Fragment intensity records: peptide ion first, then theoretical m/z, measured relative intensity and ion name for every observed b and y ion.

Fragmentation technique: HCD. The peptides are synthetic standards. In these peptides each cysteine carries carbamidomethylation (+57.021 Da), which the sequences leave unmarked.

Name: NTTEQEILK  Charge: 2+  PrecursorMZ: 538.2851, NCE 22
m/z=860.472, I=1000, ion=y7; m/z=216.098, I=908, ion=b2; m/z=759.425, I=298, ion=y6; m/z=481.264, I=243, ion=y8^2+; m/z=147.113, I=178, ion=y1; m/z=630.382, I=151, ion=y5; m/z=260.197, I=141, ion=y2; m/z=430.740, I=93, ion=y7^2+; m/z=502.324, I=67, ion=y4; m/z=373.281, I=47, ion=y3
m/z=317.146, I=35, ion=b3; m/z=961.520, I=34, ion=y8; m/z=816.373, I=31, ion=b7; m/z=446.188, I=27, ion=b4; m/z=929.457, I=24, ion=b8; m/z=703.289, I=17, ion=b6; m/z=574.247, I=14, ion=b5; m/z=380.216, I=7, ion=y6^2+

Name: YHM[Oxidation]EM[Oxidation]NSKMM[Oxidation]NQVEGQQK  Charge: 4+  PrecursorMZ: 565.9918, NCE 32
m/z=589.294, I=1000, ion=y5; m/z=688.362, I=408, ion=y6; m/z=460.251, I=386, ion=y4; m/z=301.130, I=233, ion=b2; m/z=723.269, I=192, ion=b11^2+; m/z=482.515, I=178, ion=b11^3+; m/z=787.299, I=136, ion=b12^2+; m/z=525.202, I=129, ion=b12^3+; m/z=666.248, I=129, ion=b10^2+; m/z=275.171, I=91, ion=y2
m/z=724.243, I=77, ion=b5; m/z=362.625, I=74, ion=b5^2+; m/z=592.730, I=70, ion=b9^2+; m/z=577.208, I=61, ion=b4; m/z=147.113, I=53, ion=y1; m/z=463.163, I=35, ion=b7^2+; m/z=601.239, I=33, ion=b14^3+; m/z=444.501, I=28, ion=b10^3+; m/z=419.647, I=28, ion=b6^2+; m/z=344.685, I=28, ion=y6^2+
m/z=816.421, I=18, ion=y7; m/z=527.210, I=15, ion=b8^2+; m/z=1053.413, I=13, ion=b8; m/z=448.165, I=13, ion=b3; m/z=925.318, I=12, ion=b7; m/z=403.230, I=10, ion=y3; m/z=289.107, I=8, ion=b4^2+

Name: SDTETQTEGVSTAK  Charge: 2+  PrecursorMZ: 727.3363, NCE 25
m/z=1021.516, I=1000, ion=y10; m/z=792.410, I=863, ion=y8; m/z=406.230, I=709, ion=y4; m/z=920.468, I=572, ion=y9; m/z=691.362, I=446, ion=y7; m/z=562.320, I=368, ion=y6; m/z=1150.559, I=322, ion=y11; m/z=433.157, I=279, ion=b4; m/z=304.114, I=275, ion=b3; m/z=626.307, I=211, ion=y12^2+
m/z=203.066, I=206, ion=b2; m/z=147.113, I=192, ion=y1; m/z=534.204, I=191, ion=b5; m/z=218.150, I=151, ion=y2; m/z=662.263, I=137, ion=b6; m/z=319.198, I=132, ion=y3; m/z=1048.443, I=126, ion=b10

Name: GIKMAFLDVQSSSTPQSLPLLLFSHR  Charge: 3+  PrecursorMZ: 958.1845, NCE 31
m/z=982.583, I=1000, ion=y8; m/z=1407.811, I=311, ion=y12; m/z=704.409, I=227, ion=y12^2+; m/z=546.278, I=168, ion=y4; m/z=491.795, I=148, ion=y8^2+; m/z=659.362, I=146, ion=y5; m/z=1182.699, I=144, ion=y10; m/z=772.446, I=102, ion=y6; m/z=399.210, I=95, ion=y3; m/z=1095.667, I=91, ion=y9
m/z=876.465, I=88, ion=b8; m/z=501.285, I=87, ion=b5; m/z=175.119, I=81, ion=y1; m/z=430.248, I=76, ion=b4; m/z=761.438, I=69, ion=b7; m/z=1465.736, I=67, ion=b14; m/z=975.533, I=63, ion=b9; m/z=648.354, I=60, ion=b6; m/z=885.531, I=56, ion=y7; m/z=1103.592, I=42, ion=b10
m/z=1287.673, I=40, ion=y23^2+; m/z=1310.758, I=37, ion=y11; m/z=171.113, I=34, ion=b2; m/z=312.178, I=34, ion=y2; m/z=1277.656, I=30, ion=b12; m/z=1508.858, I=28, ion=y13; m/z=299.208, I=26, ion=b3; m/z=1186.634, I=26, ion=y21^2+; m/z=1113.100, I=24, ion=y20^2+; m/z=1222.153, I=23, ion=y22^2+
m/z=949.510, I=23, ion=y17^2+; m/z=1190.624, I=23, ion=b11; m/z=1364.688, I=19, ion=b13; m/z=754.933, I=18, ion=y13^2+; m/z=1595.890, I=17, ion=y14; m/z=548.337, I=17, ion=y9^2+; m/z=595.816, I=16, ion=b11^2+; m/z=1056.558, I=15, ion=y19^2+; m/z=889.443, I=14, ion=b17^2+; m/z=386.727, I=13, ion=y6^2+
m/z=488.270, I=12, ion=b9^2+; m/z=438.736, I=12, ion=b8^2+

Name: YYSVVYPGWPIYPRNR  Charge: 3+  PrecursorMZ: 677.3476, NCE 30
m/z=852.454, I=1000, ion=y14^2+; m/z=628.338, I=844, ion=y10^2+; m/z=709.870, I=581, ion=y11^2+; m/z=759.404, I=540, ion=y12^2+; m/z=327.134, I=231, ion=b2; m/z=808.938, I=142, ion=y13^2+; m/z=458.262, I=111, ion=y7^2+; m/z=542.316, I=109, ion=y4; m/z=915.516, I=105, ion=y7; m/z=414.166, I=96, ion=b3
m/z=933.986, I=94, ion=y15^2+; m/z=175.119, I=55, ion=y1; m/z=579.812, I=28, ion=y9^2+; m/z=1255.669, I=27, ion=y10; m/z=551.301, I=25, ion=y8^2+; m/z=612.303, I=19, ion=b5

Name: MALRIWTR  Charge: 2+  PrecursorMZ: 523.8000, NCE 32
m/z=175.119, I=1000, ion=y1; m/z=575.330, I=527, ion=y4; m/z=203.085, I=479, ion=b2; m/z=872.481, I=349, ion=b7; m/z=771.433, I=295, ion=b6; m/z=472.270, I=287, ion=b4; m/z=462.246, I=276, ion=y3; m/z=585.354, I=154, ion=b5; m/z=276.167, I=122, ion=y2; m/z=422.761, I=121, ion=y6^2+
m/z=458.280, I=99, ion=y7^2+; m/z=316.169, I=83, ion=b3; m/z=366.219, I=42, ion=y5^2+; m/z=436.744, I=21, ion=b7^2+; m/z=386.220, I=17, ion=b6^2+

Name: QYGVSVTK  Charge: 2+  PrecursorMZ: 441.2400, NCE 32
m/z=434.261, I=1000, ion=y4; m/z=590.351, I=976, ion=y6; m/z=248.160, I=868, ion=y2; m/z=147.113, I=419, ion=y1; m/z=347.229, I=137, ion=y3; m/z=533.329, I=120, ion=y5; m/z=753.414, I=115, ion=y7; m/z=292.129, I=30, ion=b2; m/z=735.367, I=30, ion=b7; m/z=349.151, I=15, ion=b3
m/z=377.211, I=13, ion=y7^2+; m/z=267.168, I=10, ion=y5^2+

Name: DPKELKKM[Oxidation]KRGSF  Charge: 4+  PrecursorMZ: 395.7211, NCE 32
m/z=488.950, I=1000, ion=y12^3+; m/z=166.086, I=923, ion=y1; m/z=456.599, I=900, ion=y11^3+; m/z=370.887, I=749, ion=y9^3+; m/z=435.237, I=667, ion=y7^2+; m/z=620.348, I=589, ion=y10^2+; m/z=499.284, I=500, ion=y8^2+; m/z=684.395, I=347, ion=y11^2+; m/z=555.826, I=299, ion=y9^2+; m/z=470.225, I=265, ion=b4
m/z=594.336, I=184, ion=y5; m/z=356.205, I=167, ion=b6^2+; m/z=466.241, I=135, ion=y4; m/z=341.182, I=110, ion=b3; m/z=741.371, I=101, ion=y6; m/z=213.087, I=87, ion=b2; m/z=424.248, I=80, ion=b10^3+; m/z=253.118, I=70, ion=y2; m/z=869.466, I=57, ion=y7; m/z=333.192, I=47, ion=y8^3+
m/z=472.266, I=47, ion=b12^3+; m/z=413.901, I=44, ion=y10^3+; m/z=583.309, I=38, ion=b5; m/z=297.672, I=34, ion=y5^2+